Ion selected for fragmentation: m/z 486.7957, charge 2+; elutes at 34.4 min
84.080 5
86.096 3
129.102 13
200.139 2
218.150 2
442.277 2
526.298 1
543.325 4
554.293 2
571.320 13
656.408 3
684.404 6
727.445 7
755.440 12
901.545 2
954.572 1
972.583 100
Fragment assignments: 218.150 y2, 442.277 b4, 571.320 b5, 684.404 b6, 755.440 b7, 200.139 y2-H2O, 554.293 b5-NH3, 543.325 a5, 656.408 a6, 727.445 a7, 972.583 precursor, 84.080 immonium K-NH3, 86.096 immonium L/I
Peptide call: RTLAEIAKA, firm
Modifications: none; Formula: C42H77N13O13; Calculated mass: 971.5764 Da; Intensity explained: 91%; Cleavages seen: 4 of 8; From protein: Paraspeckle component 1 (PSPC1, Q8WXF1); Organism: Homo sapiens

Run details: The sample under study is from Homo sapiens. The experiment did not involve protease digestion of the sample. The spectra were recorded on Orbitrap Fusion.